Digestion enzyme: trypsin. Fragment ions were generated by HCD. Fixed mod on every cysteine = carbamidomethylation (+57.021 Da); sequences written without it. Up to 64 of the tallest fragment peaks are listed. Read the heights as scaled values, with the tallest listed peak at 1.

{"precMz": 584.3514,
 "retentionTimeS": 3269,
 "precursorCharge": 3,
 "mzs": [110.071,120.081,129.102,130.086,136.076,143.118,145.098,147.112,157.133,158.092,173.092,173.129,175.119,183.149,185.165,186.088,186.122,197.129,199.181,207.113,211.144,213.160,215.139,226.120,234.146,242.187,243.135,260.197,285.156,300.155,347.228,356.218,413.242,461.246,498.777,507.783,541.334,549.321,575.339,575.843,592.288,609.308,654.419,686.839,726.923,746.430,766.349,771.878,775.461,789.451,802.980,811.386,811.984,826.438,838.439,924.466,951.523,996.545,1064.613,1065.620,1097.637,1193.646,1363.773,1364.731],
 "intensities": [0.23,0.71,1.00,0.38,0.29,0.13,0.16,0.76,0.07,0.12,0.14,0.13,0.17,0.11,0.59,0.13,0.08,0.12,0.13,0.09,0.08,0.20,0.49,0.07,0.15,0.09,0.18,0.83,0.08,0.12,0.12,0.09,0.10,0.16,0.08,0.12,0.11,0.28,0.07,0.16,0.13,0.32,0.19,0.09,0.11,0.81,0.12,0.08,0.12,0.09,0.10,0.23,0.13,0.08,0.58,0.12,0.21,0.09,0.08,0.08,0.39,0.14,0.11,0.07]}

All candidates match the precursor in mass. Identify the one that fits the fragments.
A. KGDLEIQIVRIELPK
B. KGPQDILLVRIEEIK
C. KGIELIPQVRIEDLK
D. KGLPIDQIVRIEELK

Answer: C
Matches (b and y ions) = 4 for A, 6 for B, 11 for C and 7 for D.

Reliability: very high
Annotation: y1-H2O = 129.102, y1-NH3 = 130.086, y1 = 147.112, b2 = 186.122, y2-H2O = 242.187, y2 = 260.197, int. GIE = 300.155, int. IEL = 356.218, int. GIEL = 413.242, b5 = 541.334, y9++ = 549.321, b6 = 654.419, y12++ = 726.923, b13++ = 746.430, b14++ = 802.980, y14++ = 811.984, y9 = 1097.637